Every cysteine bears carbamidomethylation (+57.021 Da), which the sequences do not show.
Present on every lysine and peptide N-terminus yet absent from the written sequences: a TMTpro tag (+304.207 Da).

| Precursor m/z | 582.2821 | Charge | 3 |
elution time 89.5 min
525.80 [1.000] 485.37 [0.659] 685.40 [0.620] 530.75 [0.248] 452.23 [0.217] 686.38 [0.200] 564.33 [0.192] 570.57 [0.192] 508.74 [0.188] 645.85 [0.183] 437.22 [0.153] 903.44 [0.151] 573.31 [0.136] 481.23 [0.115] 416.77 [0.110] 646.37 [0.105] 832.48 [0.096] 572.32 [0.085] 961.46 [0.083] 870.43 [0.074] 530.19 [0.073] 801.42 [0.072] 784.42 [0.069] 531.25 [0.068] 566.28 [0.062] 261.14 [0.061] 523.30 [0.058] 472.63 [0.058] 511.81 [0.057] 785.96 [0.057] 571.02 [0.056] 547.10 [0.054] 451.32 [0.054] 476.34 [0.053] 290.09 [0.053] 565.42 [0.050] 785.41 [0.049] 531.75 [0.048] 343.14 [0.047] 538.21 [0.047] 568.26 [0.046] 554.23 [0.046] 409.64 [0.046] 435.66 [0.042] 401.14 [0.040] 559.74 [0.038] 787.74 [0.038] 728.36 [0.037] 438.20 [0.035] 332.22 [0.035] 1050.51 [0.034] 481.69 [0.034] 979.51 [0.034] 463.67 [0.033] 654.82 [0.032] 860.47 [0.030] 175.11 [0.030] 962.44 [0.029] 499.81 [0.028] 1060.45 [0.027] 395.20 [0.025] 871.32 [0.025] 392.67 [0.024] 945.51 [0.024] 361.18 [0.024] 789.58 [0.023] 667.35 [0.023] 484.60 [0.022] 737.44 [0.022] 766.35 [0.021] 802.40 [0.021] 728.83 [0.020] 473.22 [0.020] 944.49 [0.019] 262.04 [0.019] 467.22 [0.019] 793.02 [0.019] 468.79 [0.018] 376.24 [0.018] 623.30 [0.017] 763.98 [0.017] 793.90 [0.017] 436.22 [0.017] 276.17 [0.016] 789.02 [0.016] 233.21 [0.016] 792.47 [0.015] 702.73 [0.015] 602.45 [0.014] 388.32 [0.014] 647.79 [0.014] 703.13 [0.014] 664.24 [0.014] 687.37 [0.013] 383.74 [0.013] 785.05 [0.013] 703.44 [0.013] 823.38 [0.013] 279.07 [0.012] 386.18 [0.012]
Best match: AFYDCVTFFDR
Est. probability: 99%
Modifications: only the fixed ones; Chemical formula: C75[13C]7H114N16[15N]2O22S; Calculated mass: 1743.8251 Da; Error: -0.4 ppm; Share of listed intensity explained: 25%; Measured neutral mass: 1743.824 Da; Order not fixed by the main ion series: A1-F2, Y3-D4, T7-F8
Assignments: y1 = 175.11, y2 = 290.09, y3 = 437.22, y5 2+ = 343.14, y6 = 784.42, y6 2+ = 392.67, y7 = 944.49, b2 = 523.30, b4 = 801.42, b5 = 961.46, b5 2+ = 481.23, b6 = 1060.45, b8 2+ = 654.82, b9 2+ = 728.36, y4-H2O = 566.28, y5-H2O = 667.35, b7-H2O 2+ = 572.32, b8-H2O 2+ = 645.85, y10 2+ or y5 = 685.40, y3 isotope = 438.20, b4 isotope = 802.40, b5 isotope = 962.44

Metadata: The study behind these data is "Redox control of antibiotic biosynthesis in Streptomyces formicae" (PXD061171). The specimen is from Streptomyces formicae. The sample: material: whole-cell biomass; medium: SFM agar; time: 5 days growth. The digest was prepared with trypsin. The mass spectrometer used was Orbitrap Eclipse, with CID as the fragmentation method. Low-resolution MS/MS; allow 0.5 m/z on fragment masses.